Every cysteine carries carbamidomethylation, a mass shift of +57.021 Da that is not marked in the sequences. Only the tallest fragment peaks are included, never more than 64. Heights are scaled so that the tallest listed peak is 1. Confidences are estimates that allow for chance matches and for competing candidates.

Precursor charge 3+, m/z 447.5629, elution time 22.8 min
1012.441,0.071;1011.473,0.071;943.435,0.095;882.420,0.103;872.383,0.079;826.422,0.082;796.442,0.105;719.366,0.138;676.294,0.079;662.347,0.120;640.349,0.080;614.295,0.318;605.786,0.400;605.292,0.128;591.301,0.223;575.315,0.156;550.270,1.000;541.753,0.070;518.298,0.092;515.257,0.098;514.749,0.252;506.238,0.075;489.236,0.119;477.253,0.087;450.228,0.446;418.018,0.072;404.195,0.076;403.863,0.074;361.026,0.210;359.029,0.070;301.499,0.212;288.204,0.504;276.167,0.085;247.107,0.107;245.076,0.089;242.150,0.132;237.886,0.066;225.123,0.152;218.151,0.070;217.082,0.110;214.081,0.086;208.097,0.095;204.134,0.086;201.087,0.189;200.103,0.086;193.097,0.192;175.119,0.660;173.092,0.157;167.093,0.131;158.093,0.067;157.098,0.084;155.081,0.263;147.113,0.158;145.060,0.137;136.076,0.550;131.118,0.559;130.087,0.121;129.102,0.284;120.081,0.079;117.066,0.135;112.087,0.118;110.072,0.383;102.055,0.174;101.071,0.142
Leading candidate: LQAEYQNYRR
Estimated probability: 99%
Calculated mass: 1339.6633 Da
Matched intensity: 50%
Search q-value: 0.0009
From protein: Protein GrpE (grpE, A0ABY6I8V7)
Residues: 69-78
Observed mass: 1339.667 Da
Order taken from the database: Q6-R9
Explained peaks:
y1 +R 175.119
y6^2+ 450.228
y7^2+ +E 514.749
y8^2+ +A 550.270
y9^2+ +Q 614.295
b2 +LQ 242.150
b5 +AEY 605.292
y1-NH3 158.093
y3-NH3 477.253
y4-NH3 591.301
y5-NH3 719.366
y6-NH3 882.420
y7-NH3 1011.473
y7-NH3^2+ 506.238
y8-NH3^2+ 541.753
y9-NH3^2+ 605.786
b2-NH3 225.123
internal AE-CO 173.092
internal QA 200.103
internal AE 201.087
imm(Q) 101.071
imm(E) 102.055
imm(R-NH3) 112.087
imm(Y) 136.076

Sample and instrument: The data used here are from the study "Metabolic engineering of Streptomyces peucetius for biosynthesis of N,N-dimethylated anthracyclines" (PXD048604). Biological source: Streptomyces peucetius subsp. caesius. Digestion protease: trypsin. Fragmentation was carried out by HCD, with Q Exactive HF as the instrument.